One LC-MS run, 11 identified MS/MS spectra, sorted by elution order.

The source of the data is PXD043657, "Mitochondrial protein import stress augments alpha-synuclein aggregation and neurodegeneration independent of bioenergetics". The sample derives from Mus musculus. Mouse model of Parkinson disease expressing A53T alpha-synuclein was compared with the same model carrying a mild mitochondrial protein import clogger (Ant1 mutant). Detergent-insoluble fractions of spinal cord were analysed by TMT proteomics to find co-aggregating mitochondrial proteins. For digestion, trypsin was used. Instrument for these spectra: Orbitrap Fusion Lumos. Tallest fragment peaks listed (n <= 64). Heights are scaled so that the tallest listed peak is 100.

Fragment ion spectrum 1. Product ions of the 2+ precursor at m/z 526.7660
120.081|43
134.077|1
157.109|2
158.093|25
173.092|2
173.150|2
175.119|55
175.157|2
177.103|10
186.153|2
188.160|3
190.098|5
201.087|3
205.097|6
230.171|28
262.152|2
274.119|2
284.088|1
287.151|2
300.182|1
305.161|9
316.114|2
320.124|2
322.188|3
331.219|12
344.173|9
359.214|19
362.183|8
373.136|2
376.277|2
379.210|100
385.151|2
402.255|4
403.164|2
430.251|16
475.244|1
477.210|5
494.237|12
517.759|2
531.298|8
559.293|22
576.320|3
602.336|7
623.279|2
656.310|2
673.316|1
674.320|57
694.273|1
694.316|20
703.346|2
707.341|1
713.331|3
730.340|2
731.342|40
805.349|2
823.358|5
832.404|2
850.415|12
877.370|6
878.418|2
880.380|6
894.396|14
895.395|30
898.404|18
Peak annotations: 379.210: y3, 674.320: b4, 175.119: y1, 120.081: F immonium, 731.342: b5, 230.171: cleaved tag, 158.093: y1-NH3, 559.293: b3, 694.316: y6, 359.214: b1, 430.251: b2, 494.237: y4, 331.219: a1, 850.415: a6, 177.103: int. GF-CO, 305.161: y2-NH3, 531.298: a3, 362.183: y3-NH3, 205.097: int. GF, 477.210: y4-NH3, 402.255: a2, 713.331: b5-H2O, 322.188: y2, 201.087: int. AE, 656.310: b4-H2O, 878.418: b6, 157.109: y1-H2O, 623.279: y5, 517.759: p-H2O 2+, 173.092: int. AE-CO, 320.124: int. DGF, 703.346: a5, 316.114: int. AED, 373.136: int. AEDG
Plausible peptides:
1. [TMT6plex]-EAEDGFR: very high, 99%

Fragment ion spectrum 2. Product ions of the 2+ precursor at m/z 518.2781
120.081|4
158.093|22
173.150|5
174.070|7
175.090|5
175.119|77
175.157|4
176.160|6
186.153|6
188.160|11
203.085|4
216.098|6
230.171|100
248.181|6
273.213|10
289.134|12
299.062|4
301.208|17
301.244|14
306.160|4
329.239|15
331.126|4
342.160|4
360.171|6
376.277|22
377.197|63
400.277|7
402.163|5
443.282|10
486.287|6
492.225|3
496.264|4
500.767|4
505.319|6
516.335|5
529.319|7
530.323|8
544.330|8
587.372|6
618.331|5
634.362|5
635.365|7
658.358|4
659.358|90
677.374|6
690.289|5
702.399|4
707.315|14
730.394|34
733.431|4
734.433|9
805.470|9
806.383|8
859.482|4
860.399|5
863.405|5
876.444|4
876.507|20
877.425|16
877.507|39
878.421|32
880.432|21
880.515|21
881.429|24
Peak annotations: 230.171: cleaved tag, 659.358: b4, 175.119: y1, 377.197: y3, 730.394: b5, 158.093: y1-NH3, 329.239: b1, 707.315: y6, 301.244: a1, 289.134: y2-NH3, 443.282: b2, 544.330: b3, 216.098: int. NT, 360.171: y3-NH3, 175.090: int. AM-CO, 516.335: a3, 690.289: y6-NH3, 402.163: int. NTDA, 203.085: int. AM, 702.399: a5, 306.160: y2, 331.126: int. NTD, 492.225: y4
Plausible peptides:
1. [TMT6plex]-VNTDAMR: very high, 99%
Protein: Neurofilament heavy polypeptide (Nefh, P19246)
Position in protein: 304-310

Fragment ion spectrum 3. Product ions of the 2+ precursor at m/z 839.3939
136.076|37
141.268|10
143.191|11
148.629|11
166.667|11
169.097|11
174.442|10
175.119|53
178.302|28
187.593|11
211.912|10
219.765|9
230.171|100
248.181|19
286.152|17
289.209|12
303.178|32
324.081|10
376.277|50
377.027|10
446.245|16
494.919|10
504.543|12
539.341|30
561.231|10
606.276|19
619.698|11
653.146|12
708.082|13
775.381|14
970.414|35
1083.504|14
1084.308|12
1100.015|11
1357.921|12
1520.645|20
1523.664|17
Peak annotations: 230.171: cleaved tag, 175.119: y1, 136.076: Y immonium, 970.414: b6, 303.178: y2, 606.276: b3, 286.152: y2-NH3, 446.245: b2, 1083.504: b7, 289.209: a1
Plausible peptides:
1. [TMT6plex]-SEC[Carbamidomethyl]YSNIYEQR: very high, 99%
Protein: Zinc finger FYVE domain-containing protein (Zfyve9, A2A8R0)
Position in protein: 486-496

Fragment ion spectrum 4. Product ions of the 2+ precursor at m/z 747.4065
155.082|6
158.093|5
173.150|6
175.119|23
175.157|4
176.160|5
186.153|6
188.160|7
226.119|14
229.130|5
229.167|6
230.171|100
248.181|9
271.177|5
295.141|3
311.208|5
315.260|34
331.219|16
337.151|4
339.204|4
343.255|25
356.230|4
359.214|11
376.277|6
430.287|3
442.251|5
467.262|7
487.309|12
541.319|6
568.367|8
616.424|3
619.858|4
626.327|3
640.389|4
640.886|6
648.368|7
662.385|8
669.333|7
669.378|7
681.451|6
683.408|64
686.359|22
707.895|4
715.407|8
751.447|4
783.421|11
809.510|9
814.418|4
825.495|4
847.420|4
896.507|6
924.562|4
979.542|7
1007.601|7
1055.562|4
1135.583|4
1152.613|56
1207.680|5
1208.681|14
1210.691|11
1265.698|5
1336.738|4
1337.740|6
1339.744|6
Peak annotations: 230.171: cleaved tag, 175.119: y1, 331.219: a1, 783.421: b5-CH4SO, 359.214: b1, 715.407: p-CH4SO 2+, 669.378: b4-CH4SO, 541.319: b3-CH4SO, 896.507: b6-CH4SO, 271.177: y2-NH3, 158.093: y1-NH3, 442.251: b2-CH4SO, 847.420: b5, 825.495: y7-CH4SO, 924.562: y8-CH4SO, 1135.583: y9
Plausible peptides:
1. [TMT6plex]-EM[Oxidation]VQNLM[Oxidation]VLR: high, 90%

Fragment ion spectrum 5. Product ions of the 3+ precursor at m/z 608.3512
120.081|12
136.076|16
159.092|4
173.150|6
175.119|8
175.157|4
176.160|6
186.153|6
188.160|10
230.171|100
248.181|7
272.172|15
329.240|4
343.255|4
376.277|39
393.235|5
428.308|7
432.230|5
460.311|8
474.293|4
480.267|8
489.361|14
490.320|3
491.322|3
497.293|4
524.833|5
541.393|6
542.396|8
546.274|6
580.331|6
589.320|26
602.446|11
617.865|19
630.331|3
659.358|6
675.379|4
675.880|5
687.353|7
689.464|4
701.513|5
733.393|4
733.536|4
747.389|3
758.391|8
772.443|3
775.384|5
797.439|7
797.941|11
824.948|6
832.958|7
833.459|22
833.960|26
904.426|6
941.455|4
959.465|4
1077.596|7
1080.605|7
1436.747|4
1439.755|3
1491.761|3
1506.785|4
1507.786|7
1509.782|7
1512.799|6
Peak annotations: 230.171: cleaved tag, 376.277: y1, 136.076: Y immonium, 489.361: y2, 602.446: y3, 758.391: b6, 687.353: b5, 659.358: a5, 701.513: y4, 432.230: b2, 941.455: b8-H2O, 959.465: b8, 630.331: b4
Plausible peptides:
1. [TMT6plex]-DSPTGANSYVIIK[TMT6plex]: very high, 99%
Protein: Calpain-5 (Capn5, O08688)
Position in protein: 531-543

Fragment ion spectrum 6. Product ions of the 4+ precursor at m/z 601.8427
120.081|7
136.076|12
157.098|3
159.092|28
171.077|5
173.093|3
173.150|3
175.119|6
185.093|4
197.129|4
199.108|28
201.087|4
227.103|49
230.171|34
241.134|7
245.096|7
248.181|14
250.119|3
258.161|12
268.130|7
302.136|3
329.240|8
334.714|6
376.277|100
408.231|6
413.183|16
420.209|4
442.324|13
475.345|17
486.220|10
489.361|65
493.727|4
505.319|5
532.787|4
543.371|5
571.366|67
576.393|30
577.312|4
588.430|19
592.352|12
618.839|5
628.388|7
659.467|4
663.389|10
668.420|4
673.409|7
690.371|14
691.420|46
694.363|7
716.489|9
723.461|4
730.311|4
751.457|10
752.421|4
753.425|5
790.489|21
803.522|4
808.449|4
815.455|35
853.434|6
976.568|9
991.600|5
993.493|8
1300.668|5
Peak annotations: 376.277: y1, 571.366: b3, 489.361: y2, 815.455: b5, 230.171: cleaved tag, 588.430: y3, 442.324: b2, 751.457: b5-CH4SO, 486.220: int. PSTAE, 716.489: y5, 329.240: b1, 991.600: y8, 1300.668: b10, 543.371: a3, 659.467: y4, 668.420: b4, 803.522: y6, 302.136: int. TAE
Plausible peptides:
1. [TMT6plex]-VLEPM[Oxidation]PSTAEISTSGAVLK[TMT6plex]: very high, 99%
Protein: Contactin-1 (Cntn1, P12960)
Position in protein: 278-296

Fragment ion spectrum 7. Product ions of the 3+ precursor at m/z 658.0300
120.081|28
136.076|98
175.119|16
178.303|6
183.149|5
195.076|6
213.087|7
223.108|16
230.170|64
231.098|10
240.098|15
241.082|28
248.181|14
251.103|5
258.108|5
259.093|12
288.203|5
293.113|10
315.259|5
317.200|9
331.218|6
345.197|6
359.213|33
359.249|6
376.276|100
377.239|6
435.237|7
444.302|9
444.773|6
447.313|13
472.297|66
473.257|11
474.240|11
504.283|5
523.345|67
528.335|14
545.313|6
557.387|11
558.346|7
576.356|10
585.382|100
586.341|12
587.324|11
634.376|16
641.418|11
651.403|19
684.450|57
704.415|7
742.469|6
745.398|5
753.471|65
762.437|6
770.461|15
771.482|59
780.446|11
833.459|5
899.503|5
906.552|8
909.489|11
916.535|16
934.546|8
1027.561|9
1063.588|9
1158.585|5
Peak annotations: 376.276: y1, 585.382: b3, 136.076: Y immonium, 523.345: y2, 472.297: b2, 753.471: b5-H2O, 230.170: cleaved tag, 771.482: b5, 684.450: b4, 359.213: b1, 120.081: F immonium, 241.082: int. EE-H2O, 651.403: y3, 634.376: y3-NH3, 223.108: int. SY-CO, 916.535: b6-H2O, 240.098: int. EQ-H2O, 259.093: int. EE, 557.387: a3, 909.489: y5, 780.446: y4, 293.113: int. YE, 231.098: int. EE-CO, 444.302: a2, 1063.588: b7, 934.546: b6, 906.552: a6, 331.218: a1, 762.437: y4-H2O, 359.249: y1-NH3, 251.103: int. SY, 258.108: int. EQ
Plausible peptides:
1. [TMT6plex]-ELLVSYEEEQFK[TMT6plex]: very high, 99%
Protein: Ribosomal biogenesis protein LAS1L (Las1l, A2BE28)
Position in protein: 255-266
Probable co-eluting peptide: [TMT6plex]-IGQLEEQLEQEAK[TMT6plex]/3 at m/z 658.37, with 447.313: y2, 528.335: b3, 576.356: y3, 641.418: b4, 704.415: y4, 770.461: b5, 833.459: y5, 899.503: b6, 1027.561: b7

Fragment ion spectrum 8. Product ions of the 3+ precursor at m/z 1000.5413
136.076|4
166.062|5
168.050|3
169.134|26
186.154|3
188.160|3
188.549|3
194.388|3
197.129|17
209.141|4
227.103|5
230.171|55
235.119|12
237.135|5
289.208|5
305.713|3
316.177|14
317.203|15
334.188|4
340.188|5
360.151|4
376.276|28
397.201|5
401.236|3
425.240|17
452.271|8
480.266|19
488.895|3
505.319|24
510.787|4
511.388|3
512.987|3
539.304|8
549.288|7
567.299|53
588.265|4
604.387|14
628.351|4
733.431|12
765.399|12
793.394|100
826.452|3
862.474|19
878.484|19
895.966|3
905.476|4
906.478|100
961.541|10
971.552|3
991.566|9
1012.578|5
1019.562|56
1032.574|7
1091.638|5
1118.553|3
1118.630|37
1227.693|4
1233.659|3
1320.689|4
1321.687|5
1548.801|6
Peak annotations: 793.394: b5, 906.478: b6, 1019.562: b7, 230.171: cleaved tag, 567.299: b3, 1118.630: b8, 376.276: y1, 169.134: int. PV-CO, 505.319: y2, 480.266: b2, 862.474: y5, 878.484: a6, 425.240: int. PVLD, 197.129: int. PV, 317.203: b1, 604.387: y3, 765.399: a5, 733.431: y4, 235.119: int. HP, 961.541: y6, 991.566: a7, 452.271: a2, 539.304: a3, 549.288: b3-H2O, 1032.574: y7, 1548.801: y12, 289.208: a1, 237.135: int. VH, 227.103: int. PE, 1321.687: y10 M+1, 340.188: int. PEL, 360.151: int. SSNA, 334.188: int. VHP, 628.351: b9 2+, 136.076: Y immonium, 1320.689: y10, 209.141: int. VH-CO, 1233.659: y9
Plausible peptides:
1. [TMT6plex]-SYSPELIVHPVLDSSNAVEEVEK[TMT6plex]: very high, 99%
Protein: ATP-dependent (S)-NAD(P)H-hydrate dehydratase (Naxd, Q9CZ42)
Position in protein: 114-136

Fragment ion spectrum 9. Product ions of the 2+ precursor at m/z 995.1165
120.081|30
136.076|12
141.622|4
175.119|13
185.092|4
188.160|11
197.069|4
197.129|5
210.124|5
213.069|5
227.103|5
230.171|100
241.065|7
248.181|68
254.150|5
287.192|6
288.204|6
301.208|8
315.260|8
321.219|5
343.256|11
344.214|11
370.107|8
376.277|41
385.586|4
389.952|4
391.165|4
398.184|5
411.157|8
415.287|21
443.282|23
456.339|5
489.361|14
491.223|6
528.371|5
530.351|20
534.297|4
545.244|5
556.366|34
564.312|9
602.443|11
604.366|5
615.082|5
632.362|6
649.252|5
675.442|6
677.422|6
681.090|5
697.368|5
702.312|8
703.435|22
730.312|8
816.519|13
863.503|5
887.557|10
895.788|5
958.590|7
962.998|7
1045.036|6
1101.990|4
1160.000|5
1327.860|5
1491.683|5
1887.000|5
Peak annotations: 230.171: cleaved tag, 376.277: y1, 556.366: b4, 120.081: F immonium, 443.282: b3, 703.435: b5, 415.287: a3, 489.361: y2, 816.519: b6, 602.443: y3, 344.214: b2, 887.557: b7, 958.590: b8, 287.192: b1, 675.442: a5, 528.371: a4
Plausible peptides:
1. [TMT6plex]-GGVLFIAANESVLLK[TMT6plex]: very high, 99%
Protein: Mannose-6-phosphate isomerase (Mpi, Q924M7)
Position in protein: 393-407

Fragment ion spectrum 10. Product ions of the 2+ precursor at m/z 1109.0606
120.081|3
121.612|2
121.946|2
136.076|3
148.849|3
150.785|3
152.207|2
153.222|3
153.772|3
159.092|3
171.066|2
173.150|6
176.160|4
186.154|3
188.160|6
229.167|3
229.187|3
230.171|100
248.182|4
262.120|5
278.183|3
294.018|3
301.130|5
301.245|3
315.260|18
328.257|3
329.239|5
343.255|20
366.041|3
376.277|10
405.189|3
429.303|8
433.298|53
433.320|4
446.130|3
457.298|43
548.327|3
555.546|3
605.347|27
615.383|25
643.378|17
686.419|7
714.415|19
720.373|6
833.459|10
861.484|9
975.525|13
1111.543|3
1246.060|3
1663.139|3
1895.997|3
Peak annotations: 230.171: cleaved tag, 433.298: y2, 457.298: b2, 605.347: y4, 615.383: a3, 343.255: b1, 714.415: b4, 315.260: a1, 643.378: b3, 975.525: b6, 376.277: y1, 833.459: y6, 861.484: b5, 429.303: a2, 686.419: a4, 720.373: y5, 262.120: int. FN, 301.130: int. NW, 548.327: y3, 1111.543: y8, 136.076: Y immonium, 120.081: F immonium, 159.092: W immonium
Plausible peptides:
1. [TMT6plex]-LNWAFNMYDLDGDGK[TMT6plex]: very high, 99%
Protein: Visinin-like protein 1 (Vsnl1, P62761)
Position in protein: 101-115

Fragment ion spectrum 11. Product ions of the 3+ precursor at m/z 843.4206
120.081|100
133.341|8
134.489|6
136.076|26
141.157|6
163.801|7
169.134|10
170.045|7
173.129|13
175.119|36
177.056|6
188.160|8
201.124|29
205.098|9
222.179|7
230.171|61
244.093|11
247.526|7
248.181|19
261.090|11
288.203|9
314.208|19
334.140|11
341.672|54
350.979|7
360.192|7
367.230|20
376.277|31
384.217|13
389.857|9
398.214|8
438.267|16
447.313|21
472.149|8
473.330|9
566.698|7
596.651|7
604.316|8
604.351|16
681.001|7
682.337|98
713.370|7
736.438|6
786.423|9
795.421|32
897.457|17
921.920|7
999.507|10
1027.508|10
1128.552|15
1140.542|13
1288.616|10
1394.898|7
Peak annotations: 120.081: F immonium, 682.337: b4, 230.171: cleaved tag, 341.672: b4 2+, 175.119: y1, 795.421: b5, 136.076: Y immonium, 367.230: b1, 897.457: y7, 438.267: b2, 1128.552: b8, 1140.542: y9, 334.140: int. FGE, 244.093: int. NE, 999.507: b7, 288.203: y2, 205.098: int. FG, 398.214: b5 2+
Plausible peptides:
1. [TMT6plex]-HAEDIFGELFNEANNFYIR: very high, 99%
Protein: Actin-binding protein WASF3 (Wasf3, Q8VHI6)
Position in protein: 47-65